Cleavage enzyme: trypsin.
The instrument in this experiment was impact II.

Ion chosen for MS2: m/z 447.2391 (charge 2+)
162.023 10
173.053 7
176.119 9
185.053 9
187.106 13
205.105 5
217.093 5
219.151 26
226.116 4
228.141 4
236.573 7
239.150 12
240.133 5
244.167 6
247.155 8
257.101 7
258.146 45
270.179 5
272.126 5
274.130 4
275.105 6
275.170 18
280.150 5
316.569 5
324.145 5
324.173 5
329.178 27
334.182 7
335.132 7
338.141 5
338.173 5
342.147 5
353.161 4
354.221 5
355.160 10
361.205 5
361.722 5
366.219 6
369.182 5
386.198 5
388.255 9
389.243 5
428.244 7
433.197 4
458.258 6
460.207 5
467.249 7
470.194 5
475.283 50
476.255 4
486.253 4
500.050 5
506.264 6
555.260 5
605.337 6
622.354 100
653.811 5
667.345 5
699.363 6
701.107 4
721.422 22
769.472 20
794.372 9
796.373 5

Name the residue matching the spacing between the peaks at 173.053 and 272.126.
The gap comes to 99.073. The residue that fits is valine (V), residue mass 99.068.

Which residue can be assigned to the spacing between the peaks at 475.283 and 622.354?
Measured gap 147.071 versus residue mass 147.068: a match to phenylalanine (F).

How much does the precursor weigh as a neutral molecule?
Result 892.464 Da; calc: (m/z − 1.00728) × 2.

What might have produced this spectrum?
1. GDVFSLQK (98%)

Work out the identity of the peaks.
173.05 is b2+ | 258.15 is y2-NH3+ | 272.13 is b3+ | 275.17 is y2+ | 388.26 is y3+ | 458.26 is y4-NH3+ | 475.28 is y4+ | 605.34 is y5-NH3+ | 622.35 is y5+ | 721.42 is y6+

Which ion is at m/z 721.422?
The m/z 721.422 peak is y6+, meaning the last 6 residues (VFSLQK), charge 1+.

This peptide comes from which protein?
Cytochrome P450 2D1 (Cyp2d1, P10633), residues 69 to 76; the same sequence is also encoded elsewhere (other genes: 1).

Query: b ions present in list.
b2 and b3.

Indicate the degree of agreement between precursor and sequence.
Calculated m/z 447.2400 implies an error of -2.0 ppm.